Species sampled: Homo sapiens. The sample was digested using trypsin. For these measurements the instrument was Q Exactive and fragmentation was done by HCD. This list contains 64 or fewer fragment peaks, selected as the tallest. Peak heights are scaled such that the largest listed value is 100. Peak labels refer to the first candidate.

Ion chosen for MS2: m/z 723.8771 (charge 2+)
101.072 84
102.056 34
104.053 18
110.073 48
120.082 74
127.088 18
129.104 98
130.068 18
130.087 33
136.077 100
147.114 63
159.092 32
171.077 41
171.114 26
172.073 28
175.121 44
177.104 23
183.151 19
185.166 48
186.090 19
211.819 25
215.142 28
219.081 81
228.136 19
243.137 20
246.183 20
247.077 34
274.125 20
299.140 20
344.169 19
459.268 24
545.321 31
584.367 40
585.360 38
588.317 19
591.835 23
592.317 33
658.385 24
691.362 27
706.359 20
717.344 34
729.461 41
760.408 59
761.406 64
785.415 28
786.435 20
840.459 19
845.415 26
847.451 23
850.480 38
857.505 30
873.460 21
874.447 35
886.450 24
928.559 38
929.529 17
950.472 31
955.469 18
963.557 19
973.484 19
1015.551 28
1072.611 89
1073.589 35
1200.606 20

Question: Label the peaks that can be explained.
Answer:
| m/z | ion |
|---|---|
| 147.114 | y1 |
| 246.183 | y2 |
| 545.321 | y5 |
| 729.461 | y7 |
| 857.505 | y8 |
| 928.559 | y9 |
| 1072.611 | y11 |
| 247.077 | b2 |
| 129.104 | y1-18 |
| 130.087 | y1-17 |
| 591.835 | y12-18(2+) |
| 592.317 | y12-17(2+) |
| 219.081 | a2 |
| 101.072 | imm Q |
| 102.056 | imm E |
| 104.053 | imm M |

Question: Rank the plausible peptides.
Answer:
1. DMQGSAQALAEVVK	very strong

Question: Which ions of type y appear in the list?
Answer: y1, y2, y5, y7, y8, y9 and y11.